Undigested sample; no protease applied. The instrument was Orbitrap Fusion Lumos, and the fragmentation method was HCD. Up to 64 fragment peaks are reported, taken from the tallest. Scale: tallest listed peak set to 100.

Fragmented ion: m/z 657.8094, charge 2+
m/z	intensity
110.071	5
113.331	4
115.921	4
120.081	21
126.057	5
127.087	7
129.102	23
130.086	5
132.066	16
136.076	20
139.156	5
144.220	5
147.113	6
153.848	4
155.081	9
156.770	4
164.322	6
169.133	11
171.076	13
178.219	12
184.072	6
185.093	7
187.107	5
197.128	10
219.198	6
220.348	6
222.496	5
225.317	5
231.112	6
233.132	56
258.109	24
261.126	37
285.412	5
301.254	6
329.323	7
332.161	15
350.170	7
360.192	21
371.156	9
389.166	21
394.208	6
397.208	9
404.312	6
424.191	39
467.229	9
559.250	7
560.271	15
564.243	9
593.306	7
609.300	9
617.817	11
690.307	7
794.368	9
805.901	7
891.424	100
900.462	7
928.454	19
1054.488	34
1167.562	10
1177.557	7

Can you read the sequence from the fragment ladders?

Precursor m/z 657.8094 at 2+ works out to 1313.604 Da neutral mass.

y fragments, read from the C-terminus, starting with one water and one proton (19.018):
y1 147.113: +128.095 = K
y3 397.208: +250.095 = a gap consistent with C + F, or S + Y
y4 560.271: +163.063 = Y
y6 794.368: +234.097 = a gap consistent with A + Y, or F + S, or H + P
y7 891.424: +97.056 = P
y8 1054.488: +163.064 = Y
y9 1167.562: +113.074 = L/I
Difference between MH+ and the last y ion: 147.05 = M(+15.99)

Reading from the N-terminal end, the b series starts at a proton (1.007):
b2 261.126: +260.119 = a gap consistent with L/I + M(+15.99), or P + Y
b3 424.191: +163.065 = Y

Result: M(+15.99)LYP<gap 234.097>Y<gap 250.095>K, incomplete where a mass is shown. Each L may be isoleucine.

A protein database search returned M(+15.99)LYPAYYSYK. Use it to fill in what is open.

234.097: AY, 234.100 by calculation
250.095: SY, 250.095 by calculation
Whole peptide: calculated 1313.600 Da, measured 1313.604.

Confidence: 0.99
Ion assignments: 891.424 y7, 233.132 a2, 424.191 b3, 261.126 b2, 1054.488 y8, 129.102 y1-H2O, 360.192 b3-CH4SO, 136.076 immonium Y, 560.271 y4, 332.161 YPA internal, 197.128 b2-CH4SO, 1167.562 y9, 794.368 y6, 397.208 y3, 147.113 y1, 130.086 y1-NH3